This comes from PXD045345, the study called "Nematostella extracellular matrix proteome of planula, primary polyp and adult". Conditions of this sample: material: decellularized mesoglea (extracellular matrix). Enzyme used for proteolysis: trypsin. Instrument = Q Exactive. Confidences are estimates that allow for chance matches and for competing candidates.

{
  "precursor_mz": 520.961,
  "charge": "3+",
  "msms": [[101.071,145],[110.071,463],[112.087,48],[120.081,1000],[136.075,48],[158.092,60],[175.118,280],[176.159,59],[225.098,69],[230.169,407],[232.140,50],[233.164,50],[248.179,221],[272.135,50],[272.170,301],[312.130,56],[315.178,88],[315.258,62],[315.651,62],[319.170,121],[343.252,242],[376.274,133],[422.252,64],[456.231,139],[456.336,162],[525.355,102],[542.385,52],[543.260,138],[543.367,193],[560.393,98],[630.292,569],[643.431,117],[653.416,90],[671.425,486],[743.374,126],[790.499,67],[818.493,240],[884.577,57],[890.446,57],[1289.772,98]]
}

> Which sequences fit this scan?
[TMT6plex]-LLSQFISSHSGR
Confidence: confident
Other contenders: -

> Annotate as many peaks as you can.
- immonium Q, 101.071
- immonium H, 110.071
- immonium R-NH3, 112.087
- immonium F, 120.081
- y(1)-NH3, 158.092
- y(1), 175.118
- internal SH, 225.098
- whole tag, 230.169
- y(2), 232.140
- y(5)(2+), 272.135
- internal SSH, 312.130
- a(1), 315.258
- y(6)(2+), 315.651
- y(3), 319.170
- b(1), 343.252
- y(4), 456.231
- b(2), 456.336
- b(3)-H2O, 525.355
- y(5), 543.260
- b(3), 543.367
- y(6), 630.292
- a(4), 643.431
- b(4)-H2O, 653.416
- b(4), 671.425
- y(7), 743.374
- a(5), 790.499
- b(5), 818.493
- y(8), 890.446